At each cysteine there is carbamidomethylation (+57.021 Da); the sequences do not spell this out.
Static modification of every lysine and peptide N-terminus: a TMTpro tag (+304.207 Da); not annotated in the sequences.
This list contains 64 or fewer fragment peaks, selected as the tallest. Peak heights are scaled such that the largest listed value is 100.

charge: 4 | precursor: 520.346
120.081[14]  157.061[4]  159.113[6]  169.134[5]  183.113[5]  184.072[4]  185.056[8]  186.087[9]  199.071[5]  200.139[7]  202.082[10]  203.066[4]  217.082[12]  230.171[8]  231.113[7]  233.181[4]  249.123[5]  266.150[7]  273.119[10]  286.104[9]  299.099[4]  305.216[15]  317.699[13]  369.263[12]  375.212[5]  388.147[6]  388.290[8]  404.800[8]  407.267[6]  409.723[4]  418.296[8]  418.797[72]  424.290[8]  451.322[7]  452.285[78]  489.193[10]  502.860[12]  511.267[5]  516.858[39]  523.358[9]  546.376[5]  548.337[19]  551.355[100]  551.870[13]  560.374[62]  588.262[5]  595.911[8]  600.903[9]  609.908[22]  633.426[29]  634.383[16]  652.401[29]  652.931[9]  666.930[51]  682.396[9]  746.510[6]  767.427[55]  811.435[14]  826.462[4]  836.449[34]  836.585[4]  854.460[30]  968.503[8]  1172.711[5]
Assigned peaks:
- intact tag, 305.216
- b1 2+, 369.263
- b2 2+, 418.797
- y1, 451.322
- b4 2+, 516.858
- b5 2+, 560.374
- b6-H2O 2+, 600.903
- b6 2+, 609.908
- y3, 633.426
- b7 2+, 666.930
- y4, 746.510
- b2, 836.585
Rank 1: KVPVSVNLLS[-18.0106]K
P(correct): 90%
Mods: dehydration on S10 | Chemical formula: C78[13C]21H171N17[15N]6O23 | Matched intensity: 32% | Protein: Ribosomal L1 domain-containing protein 1 (RSL1D1, O76021) | Residues the ladder does not order: P3-V4, L9-S10

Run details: Sample source (organism): Homo sapiens. Recorded for this sample: material: cells. The digesting enzyme was trypsin. Fragment ions were generated by HCD.